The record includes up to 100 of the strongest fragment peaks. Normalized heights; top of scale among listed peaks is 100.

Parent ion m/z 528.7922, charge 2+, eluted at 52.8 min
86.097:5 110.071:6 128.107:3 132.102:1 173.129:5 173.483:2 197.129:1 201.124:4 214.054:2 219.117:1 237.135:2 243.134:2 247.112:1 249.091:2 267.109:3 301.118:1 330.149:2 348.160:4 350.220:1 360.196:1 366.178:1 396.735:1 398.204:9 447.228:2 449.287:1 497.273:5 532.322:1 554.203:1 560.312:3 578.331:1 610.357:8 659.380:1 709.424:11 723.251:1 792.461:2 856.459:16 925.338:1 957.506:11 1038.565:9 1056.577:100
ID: VTM(ox)VIVHEI 0.99
Modifications: oxidation on M3; Monoisotopic mass: 1055.5685 Da; Error: +1.3 ppm; Bond coverage: 7 of 8; From protein: Thyrotropin-releasing hormone-degrading ectoenzyme (TRHDE, Q9UKU6); Residues: 479-487; Measured neutral mass: 1055.570 Da; Order not fixed by the main ion series: H7-E8
Fragment assignments:
- 132.102: y1
- 398.204: y3
- 497.273: y4
- 610.357: y5
- 709.424: y6
- 856.459: y7
- 957.506: y8
- 201.124: b2
- 348.160: b3
- 447.228: b4
- 560.312: b5
- 659.380: b6
- 243.134: y2-H2O
- 792.461: y7-CH4SO
- 330.149: b3-H2O
- 173.129: a2
- 1056.577: precursor
- 219.117: internal M(ox)V-CO
- 237.135: internal VH
- 247.112: internal M(ox)V
- 249.091: internal TM(ox)
- 267.109: internal HE
- 350.220: internal IVH
- 360.196: internal M(ox)VI
- 366.178: internal VHE
- 449.287: internal VIVH
- 86.097: immonium L/I
- 110.071: immonium H

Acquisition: The biological material was derived from Homo sapiens. Conditions of this sample: run type: fraction series; strain: SK-N-MC expressing HLA-A*02:01; material: cells; health: Ewing sarcoma; treatment: untreated; extract: HLA class I peptides (bb7.2 immunoprecipitation); fraction: 4. Which protease was used? None; the peptides were measured undigested. Data were collected on Orbitrap Fusion.